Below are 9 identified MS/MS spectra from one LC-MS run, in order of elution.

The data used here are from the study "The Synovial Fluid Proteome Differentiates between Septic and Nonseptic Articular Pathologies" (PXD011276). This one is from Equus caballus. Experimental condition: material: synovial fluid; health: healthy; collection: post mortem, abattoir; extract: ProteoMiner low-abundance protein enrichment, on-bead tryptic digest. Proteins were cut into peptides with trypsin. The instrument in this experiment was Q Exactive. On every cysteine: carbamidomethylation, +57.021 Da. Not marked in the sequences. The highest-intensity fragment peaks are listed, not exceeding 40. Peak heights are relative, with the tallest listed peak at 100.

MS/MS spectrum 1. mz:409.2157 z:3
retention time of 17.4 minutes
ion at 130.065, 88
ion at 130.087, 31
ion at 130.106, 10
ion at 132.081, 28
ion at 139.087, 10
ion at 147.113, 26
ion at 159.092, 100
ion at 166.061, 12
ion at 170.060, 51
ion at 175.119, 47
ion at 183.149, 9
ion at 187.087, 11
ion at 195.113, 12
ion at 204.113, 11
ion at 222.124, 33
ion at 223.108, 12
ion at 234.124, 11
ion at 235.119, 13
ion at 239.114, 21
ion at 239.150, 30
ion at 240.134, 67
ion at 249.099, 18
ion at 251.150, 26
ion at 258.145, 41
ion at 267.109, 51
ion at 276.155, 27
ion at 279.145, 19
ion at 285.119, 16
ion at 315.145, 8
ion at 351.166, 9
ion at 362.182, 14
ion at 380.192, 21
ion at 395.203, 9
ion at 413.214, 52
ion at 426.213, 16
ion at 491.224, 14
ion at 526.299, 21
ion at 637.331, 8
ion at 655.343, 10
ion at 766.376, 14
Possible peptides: {"QKWQELHEK": 0.99}
Matched intensity: 63%
Measured neutral mass: 1224.625 Da
Ions assigned:
* 130.087 = y1-NH3
* 147.113 = y1
* 159.092 = Imm-W
* 222.124 = b3²⁺
* 239.114 = int(HE-CO)
* 239.150 = b2-H2O
* 240.134 = b2-NH3
* 249.099 = int(HE-H2O)
* 251.150 = int(LH)
* 258.145 = y2-H2O
* 267.109 = int(HE)
* 276.155 = y2
* 315.145 = int(WQ)
* 362.182 = int(ELH-H2O)
* 380.192 = int(ELH)
* 395.203 = y3-H2O
* 413.214 = y3
* 426.213 = b3-NH3
* 526.299 = y4
* 637.331 = y5-H2O
* 655.343 = y5
* 766.376 = y6-NH3

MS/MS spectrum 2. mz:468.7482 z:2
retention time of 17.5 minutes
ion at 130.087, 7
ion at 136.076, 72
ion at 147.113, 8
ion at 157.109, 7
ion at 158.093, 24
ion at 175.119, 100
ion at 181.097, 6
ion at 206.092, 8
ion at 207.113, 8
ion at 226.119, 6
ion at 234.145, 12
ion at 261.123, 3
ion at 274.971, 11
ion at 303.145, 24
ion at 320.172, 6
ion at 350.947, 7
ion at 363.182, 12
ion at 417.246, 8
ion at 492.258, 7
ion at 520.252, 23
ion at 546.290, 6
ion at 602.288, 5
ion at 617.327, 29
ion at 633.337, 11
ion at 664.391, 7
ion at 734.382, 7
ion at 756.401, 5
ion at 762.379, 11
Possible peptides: {"YRAELER": 0.99}
Matched intensity: 77%
Measured neutral mass: 935.482 Da
Ions assigned:
* 136.076 = Imm-Y
* 157.109 = y1-H2O
* 158.093 = y1-NH3
* 175.119 = y1
* 303.145 = b2-NH3
* 320.172 = b2
* 417.246 = y3
* 492.258 = a4
* 520.252 = b4
* 546.290 = y4
* 617.327 = y5
* 633.337 = b5
* 734.382 = a6
* 756.401 = y6-NH3
* 762.379 = b6

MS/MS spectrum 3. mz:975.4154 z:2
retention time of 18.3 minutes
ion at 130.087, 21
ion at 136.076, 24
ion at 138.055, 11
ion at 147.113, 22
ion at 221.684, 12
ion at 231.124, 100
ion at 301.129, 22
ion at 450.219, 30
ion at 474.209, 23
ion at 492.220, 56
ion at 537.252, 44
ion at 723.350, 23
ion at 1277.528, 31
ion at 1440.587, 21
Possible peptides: {"EDKHYGCSSYSVSSSEK": 0.90}
Matched intensity: 67%
Measured neutral mass: 1948.816 Da
Ions assigned:
* 130.087 = y1-NH3
* 136.076 = Imm-Y
* 147.113 = y1
* 301.129 = int(HY)
* 450.219 = y4
* 492.220 = b4-H2O
* 537.252 = y5
* 723.350 = y7
* 1277.528 = y12
* 1440.587 = y13

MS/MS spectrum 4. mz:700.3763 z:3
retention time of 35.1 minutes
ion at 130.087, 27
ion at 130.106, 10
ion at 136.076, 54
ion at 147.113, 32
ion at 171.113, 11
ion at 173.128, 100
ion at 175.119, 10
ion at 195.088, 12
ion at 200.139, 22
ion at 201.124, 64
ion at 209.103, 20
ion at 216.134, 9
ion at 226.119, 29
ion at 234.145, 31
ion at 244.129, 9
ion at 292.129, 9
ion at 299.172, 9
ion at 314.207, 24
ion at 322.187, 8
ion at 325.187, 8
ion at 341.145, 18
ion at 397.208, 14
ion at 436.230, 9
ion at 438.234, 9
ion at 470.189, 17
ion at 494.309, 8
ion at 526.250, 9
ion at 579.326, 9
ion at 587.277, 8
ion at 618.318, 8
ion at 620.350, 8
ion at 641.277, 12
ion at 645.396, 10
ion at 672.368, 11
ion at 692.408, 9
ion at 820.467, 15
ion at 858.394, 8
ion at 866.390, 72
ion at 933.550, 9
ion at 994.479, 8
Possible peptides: {"SLLAHGLQLTAKPQDEYSK": 0.99}
Matched intensity: 85%
Measured neutral mass: 2098.107 Da
Ions assigned:
* 130.087 = y1-NH3
* 136.076 = Imm-Y
* 147.113 = y1
* 171.113 = int(GL)
* 173.128 = a2
* 195.088 = int(HG)
* 200.139 = int(AK)
* 201.124 = b2
* 209.103 = int(AH)
* 216.134 = y2-H2O
* 226.119 = int(PQ)
* 234.145 = y2
* 299.172 = int(GLQ)
* 314.207 = b3
* 322.187 = int(LAH)
* 341.145 = int(PQD)
* 397.208 = y3
* 436.230 = int(HGLQ)
* 470.189 = int(PQDE)
* 526.250 = y4
* 579.326 = b6
* 641.277 = y5
* 692.408 = b7
* 820.467 = b8
* 866.390 = y7
* 933.550 = b9
* 994.479 = y8

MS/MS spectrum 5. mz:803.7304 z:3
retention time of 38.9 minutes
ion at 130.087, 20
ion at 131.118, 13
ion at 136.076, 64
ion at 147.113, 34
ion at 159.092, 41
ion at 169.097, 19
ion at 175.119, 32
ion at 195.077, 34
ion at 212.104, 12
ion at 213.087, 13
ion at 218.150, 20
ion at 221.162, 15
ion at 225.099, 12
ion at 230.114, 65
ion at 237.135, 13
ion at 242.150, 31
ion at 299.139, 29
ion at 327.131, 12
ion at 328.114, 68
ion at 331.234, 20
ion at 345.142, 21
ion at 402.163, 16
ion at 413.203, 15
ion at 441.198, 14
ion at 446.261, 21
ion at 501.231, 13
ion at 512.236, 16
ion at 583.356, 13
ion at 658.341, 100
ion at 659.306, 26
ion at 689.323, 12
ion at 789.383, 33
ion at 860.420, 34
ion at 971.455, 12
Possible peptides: {"TQDSQAVVHSSPALQAMPDDLAK": 0.90}
Matched intensity: 66%
Measured neutral mass: 2408.169 Da
Ions assigned:
* 130.087 = y1-NH3
* 147.113 = y1
* 169.097 = int(PA)
* 212.104 = b2-H2O
* 213.087 = b2-NH3
* 218.150 = y2
* 225.099 = int(HS)
* 230.114 = b2
* 237.135 = int(VH)
* 242.150 = int(LQ)
* 327.131 = b3-H2O
* 328.114 = b3-NH3
* 331.234 = y3
* 345.142 = b3
* 402.163 = int(DSQA)
* 441.198 = int(PDDL)
* 446.261 = y4
* 512.236 = int(PDDLA)
* 658.341 = y6
* 789.383 = y7
* 860.420 = y8
* 971.455 = y9-NH3

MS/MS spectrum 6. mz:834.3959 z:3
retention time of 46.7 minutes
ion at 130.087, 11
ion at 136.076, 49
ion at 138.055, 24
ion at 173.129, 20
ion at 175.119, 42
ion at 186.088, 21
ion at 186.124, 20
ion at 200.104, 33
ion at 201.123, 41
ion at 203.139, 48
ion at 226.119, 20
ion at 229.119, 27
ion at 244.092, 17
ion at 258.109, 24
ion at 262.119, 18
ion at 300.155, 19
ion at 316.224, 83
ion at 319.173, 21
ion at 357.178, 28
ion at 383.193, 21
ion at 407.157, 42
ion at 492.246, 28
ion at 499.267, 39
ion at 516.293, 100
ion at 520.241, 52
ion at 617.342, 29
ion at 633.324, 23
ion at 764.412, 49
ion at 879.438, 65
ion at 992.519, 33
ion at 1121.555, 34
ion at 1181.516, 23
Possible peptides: {"VTYHPDGPEGQAQEIDFTPPFR": 0.90}
Matched intensity: 57%
Measured neutral mass: 2500.166 Da
Ions assigned:
* 136.076 = Imm-Y
* 173.129 = a2
* 175.119 = y1
* 186.088 = int(GQ)
* 200.104 = int(QA)
* 201.123 = b2
* 229.119 = int(ID)
* 258.109 = int(QE)
* 499.267 = y4-NH3
* 516.293 = y4
* 617.342 = y5
* 764.412 = y6
* 879.438 = y7
* 992.519 = y8
* 1121.555 = y9
* 1181.516 = b11

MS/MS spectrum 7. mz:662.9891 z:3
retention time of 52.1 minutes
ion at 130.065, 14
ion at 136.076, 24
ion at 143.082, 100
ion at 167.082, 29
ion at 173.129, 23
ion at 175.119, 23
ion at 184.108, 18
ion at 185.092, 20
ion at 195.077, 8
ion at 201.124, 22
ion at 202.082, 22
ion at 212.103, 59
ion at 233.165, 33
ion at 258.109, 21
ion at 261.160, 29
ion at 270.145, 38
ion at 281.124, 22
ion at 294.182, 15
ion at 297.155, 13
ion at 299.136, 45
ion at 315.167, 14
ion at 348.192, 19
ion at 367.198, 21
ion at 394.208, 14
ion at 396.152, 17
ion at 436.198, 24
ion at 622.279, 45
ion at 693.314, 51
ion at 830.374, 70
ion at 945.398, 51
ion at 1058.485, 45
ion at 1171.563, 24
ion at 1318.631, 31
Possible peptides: {"AADPNSIFLIDHAWTCR": 0.99}
Matched intensity: 80%
Measured neutral mass: 1985.945 Da
Ions assigned:
* 143.082 = b2
* 173.129 = int(SI-CO)
* 175.119 = y1
* 184.108 = int(PN-CO)
* 201.124 = int(SI)
* 202.082 = int(NS)
* 212.103 = int(PN)
* 233.165 = int(IF-CO)
* 258.109 = b3
* 261.160 = int(IF)
* 281.124 = int(PNS-H2O)
* 297.155 = int(NSI-H2O)
* 299.136 = int(PNS)
* 315.167 = int(NSI)
* 348.192 = int(SIF)
* 436.198 = y3
* 622.279 = y4
* 693.314 = y5
* 830.374 = y6
* 945.398 = y7
* 1058.485 = y8
* 1171.563 = y9
* 1318.631 = y10

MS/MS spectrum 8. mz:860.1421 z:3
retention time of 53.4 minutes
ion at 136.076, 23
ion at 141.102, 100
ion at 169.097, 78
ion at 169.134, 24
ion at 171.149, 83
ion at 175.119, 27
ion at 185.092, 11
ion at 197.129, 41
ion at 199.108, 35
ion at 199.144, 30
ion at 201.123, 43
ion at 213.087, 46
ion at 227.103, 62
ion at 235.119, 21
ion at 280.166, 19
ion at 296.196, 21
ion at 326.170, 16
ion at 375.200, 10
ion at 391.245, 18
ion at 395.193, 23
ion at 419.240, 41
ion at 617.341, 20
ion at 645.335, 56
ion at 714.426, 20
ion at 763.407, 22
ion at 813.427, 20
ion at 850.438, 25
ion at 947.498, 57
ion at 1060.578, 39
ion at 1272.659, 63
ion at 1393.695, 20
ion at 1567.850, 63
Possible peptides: {"VVPAPEPALHPVVPDLPSSGVFPTR": 0.90}
Matched intensity: 48%
Measured neutral mass: 2577.404 Da
Ions assigned:
* 171.149 = a2
* 175.119 = y1
* 199.144 = b2
* 296.196 = b3
* 326.170 = int(PDL)
* 395.193 = int(PAPE)
* 419.240 = int(PALH)
* 645.335 = int(PEPALH)
* 763.407 = y7
* 850.438 = y8
* 947.498 = y9
* 1060.578 = y10
* 1272.659 = y12
* 1567.850 = y15

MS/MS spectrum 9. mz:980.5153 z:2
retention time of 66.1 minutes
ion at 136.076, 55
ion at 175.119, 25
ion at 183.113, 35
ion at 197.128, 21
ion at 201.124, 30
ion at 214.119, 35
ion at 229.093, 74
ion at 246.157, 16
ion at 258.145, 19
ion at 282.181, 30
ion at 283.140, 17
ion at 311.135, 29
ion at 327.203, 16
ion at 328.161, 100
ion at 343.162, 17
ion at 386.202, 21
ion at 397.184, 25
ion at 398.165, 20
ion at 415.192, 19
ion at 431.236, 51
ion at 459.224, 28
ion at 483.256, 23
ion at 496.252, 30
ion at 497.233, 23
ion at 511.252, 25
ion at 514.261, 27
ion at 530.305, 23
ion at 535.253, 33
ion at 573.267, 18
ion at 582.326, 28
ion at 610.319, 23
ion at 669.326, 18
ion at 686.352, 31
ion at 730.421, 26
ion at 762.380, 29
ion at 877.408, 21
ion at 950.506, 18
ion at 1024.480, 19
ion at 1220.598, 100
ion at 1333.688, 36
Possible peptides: {"ISVNNVLPVFDNLMEQK": 0.90}
Matched intensity: 53%
Measured neutral mass: 1959.016 Da
Ions assigned:
* 183.113 = b2-H2O
* 201.124 = b2
* 258.145 = y2-NH3
* 282.181 = b3-H2O
* 327.203 = int(NVL)
* 328.161 = int(VNN)
* 343.162 = int(DNL)
* 386.202 = y3-H2O
* 415.192 = int(SVNN)
* 459.224 = int(PVFD)
* 511.252 = b5-NH3
* 535.253 = y4
* 573.267 = int(PVFDN)
* 610.319 = b6-NH3
* 686.352 = int(PVFDNL)
* 762.380 = y6
* 877.408 = y7
* 1024.480 = y8
* 1220.598 = y10
* 1333.688 = y11